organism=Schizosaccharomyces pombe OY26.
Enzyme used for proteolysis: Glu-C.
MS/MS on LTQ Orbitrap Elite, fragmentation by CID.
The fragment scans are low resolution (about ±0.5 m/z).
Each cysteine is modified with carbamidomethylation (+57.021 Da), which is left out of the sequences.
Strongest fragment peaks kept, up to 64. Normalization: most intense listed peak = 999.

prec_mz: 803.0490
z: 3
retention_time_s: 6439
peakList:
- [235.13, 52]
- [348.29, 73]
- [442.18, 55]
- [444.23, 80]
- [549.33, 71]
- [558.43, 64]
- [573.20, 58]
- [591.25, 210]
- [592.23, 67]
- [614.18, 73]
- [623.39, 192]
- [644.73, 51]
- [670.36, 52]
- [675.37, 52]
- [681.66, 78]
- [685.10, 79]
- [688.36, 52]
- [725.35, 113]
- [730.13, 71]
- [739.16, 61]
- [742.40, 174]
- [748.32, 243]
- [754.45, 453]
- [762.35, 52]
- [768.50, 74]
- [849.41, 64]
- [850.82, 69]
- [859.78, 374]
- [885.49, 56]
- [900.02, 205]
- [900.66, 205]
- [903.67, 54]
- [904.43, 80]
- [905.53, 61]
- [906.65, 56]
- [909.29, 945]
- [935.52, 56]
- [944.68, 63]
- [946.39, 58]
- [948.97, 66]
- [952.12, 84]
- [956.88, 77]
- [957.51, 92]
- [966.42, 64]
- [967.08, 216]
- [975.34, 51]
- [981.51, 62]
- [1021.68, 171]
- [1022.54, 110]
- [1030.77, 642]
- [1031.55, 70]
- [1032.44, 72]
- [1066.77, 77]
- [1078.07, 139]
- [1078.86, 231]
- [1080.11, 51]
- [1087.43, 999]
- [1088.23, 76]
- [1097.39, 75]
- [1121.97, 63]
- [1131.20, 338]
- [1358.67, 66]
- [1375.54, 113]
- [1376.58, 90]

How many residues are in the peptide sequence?
Peptide length = 21 residues.

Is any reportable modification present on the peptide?
No, none.

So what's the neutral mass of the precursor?
The m/z less the proton mass (1.00728), all multiplied by 3, is 2406.125 Da.

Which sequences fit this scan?
QFSNTYSDATFIKVDVDQLSE (firm, 99%)

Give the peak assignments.
b19²⁺ 1087.43
b16²⁺ 909.29
b18²⁺ 1030.77
b15²⁺ 859.78
y5 591.25
b16-H2O²⁺ 900.02
b18-H2O²⁺ 1021.68
b19-H2O²⁺ 1078.07
b12 1375.54
b12 M+1 1376.58
y8 904.43
y19²⁺ 1066.77
y3 348.29
y9 1032.44
b10-H2O²⁺ 549.33
y5 M+1 592.23
b10²⁺ 558.43
y2 235.13

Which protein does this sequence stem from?
Thioredoxin-1 (trx1, O14463), residues 42 to 62.

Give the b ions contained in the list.
b10, b12, b15, b16, b18 and b19.

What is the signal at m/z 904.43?
m/z 904.43 is due to y8, that is, the last 8 residues (VDVDQLSE), charge 1+.

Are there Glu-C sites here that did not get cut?
No.